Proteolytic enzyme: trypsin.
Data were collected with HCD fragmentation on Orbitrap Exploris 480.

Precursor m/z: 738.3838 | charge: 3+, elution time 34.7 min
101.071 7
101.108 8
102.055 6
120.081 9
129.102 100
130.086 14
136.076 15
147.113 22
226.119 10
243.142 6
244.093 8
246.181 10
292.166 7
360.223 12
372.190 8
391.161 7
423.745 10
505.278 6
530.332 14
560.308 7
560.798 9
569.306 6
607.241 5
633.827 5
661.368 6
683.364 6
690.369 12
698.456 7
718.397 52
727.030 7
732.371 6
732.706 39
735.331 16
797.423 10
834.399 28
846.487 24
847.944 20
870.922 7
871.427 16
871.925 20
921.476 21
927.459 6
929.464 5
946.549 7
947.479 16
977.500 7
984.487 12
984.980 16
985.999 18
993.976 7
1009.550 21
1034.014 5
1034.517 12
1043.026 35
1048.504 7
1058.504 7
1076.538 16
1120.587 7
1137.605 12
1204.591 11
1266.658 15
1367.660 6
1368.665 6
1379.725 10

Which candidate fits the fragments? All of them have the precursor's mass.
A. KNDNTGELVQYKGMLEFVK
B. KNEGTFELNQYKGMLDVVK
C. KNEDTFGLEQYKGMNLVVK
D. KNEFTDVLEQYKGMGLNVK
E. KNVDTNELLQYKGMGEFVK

The answer is D.

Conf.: very strong, 99%
Marked peaks: 101.071 imm Q, 101.108 a1, 102.055 imm E, 120.081 imm F, 129.102 y1-18, 130.086 y1-17, 136.076 imm Y, 147.113 y1, 226.119 b2-17, 243.142 b2, 244.093 internal NE, 246.181 y2, 292.166 internal YK, 360.223 y3, 372.190 b3, 391.161 internal NEF, 423.745 y8^2+, 505.278 y9^2+, 530.332 y5, 560.798 y10-17^2+, 569.306 y10^2+, 633.827 y11^2+, 661.368 y6, 690.369 y12^2+, 718.397 y7, 732.371 precursor-18^3+, 732.706 precursor-17^3+, 735.331 b6, 797.423 y14^2+, 834.399 b7, 846.487 y8, 847.944 y15^2+, 870.922 b15^2+, 921.476 y16^2+, 927.459 b16^2+, 929.464 b8-18, 947.479 b8, 977.500 y17-17^2+, 984.487 b17^2+, 985.999 y17^2+, 1009.550 y9, 1034.014 b18^2+, 1034.517 y18-17^2+, 1043.026 y18^2+, 1058.504 b9-18, 1076.538 b9, 1120.587 y10-17, 1137.605 y10, 1204.591 b10, 1266.658 y11, 1367.660 b11, 1368.665 b11 M+1, 1379.725 y12